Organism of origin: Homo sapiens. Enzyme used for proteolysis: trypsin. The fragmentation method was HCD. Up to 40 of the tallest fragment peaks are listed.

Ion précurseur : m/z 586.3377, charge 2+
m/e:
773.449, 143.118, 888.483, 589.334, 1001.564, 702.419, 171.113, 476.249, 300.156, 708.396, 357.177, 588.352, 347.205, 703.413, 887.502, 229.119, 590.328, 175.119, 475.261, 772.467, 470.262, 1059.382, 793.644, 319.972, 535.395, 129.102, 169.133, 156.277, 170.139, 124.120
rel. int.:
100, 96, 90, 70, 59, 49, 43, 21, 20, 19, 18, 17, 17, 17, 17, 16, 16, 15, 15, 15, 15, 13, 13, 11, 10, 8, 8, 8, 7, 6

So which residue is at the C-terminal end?
Arginine, symbol R.

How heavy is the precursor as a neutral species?
Taking the proton mass 1.00728 off the m/z and then multiplying by 2 gives 1170.661 Da.

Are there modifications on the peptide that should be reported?
Yes; deamidation on Q8.

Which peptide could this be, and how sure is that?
{"GILDALLQ[Deamidated]TAR": 0.99}

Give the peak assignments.
y1 175.119
y3 347.205
y4 476.249
y5 589.334
y6 702.419
y7 773.449
y8 888.483
y9 1001.564
b2 171.113
b5 470.262
a2 143.118
LD internal 229.119
LDA internal 300.156

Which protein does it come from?
Solute carrier family 25 member 35 (SLC25A35, Q3KQZ1), residues 249 to 259.

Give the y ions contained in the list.
y1, y3, y4, y5, y6, y7, y8 and y9.

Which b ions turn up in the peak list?
b2 and b5.

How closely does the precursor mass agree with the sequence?
The calculated m/z comes out at 586.3377, for an error of 0.0 ppm.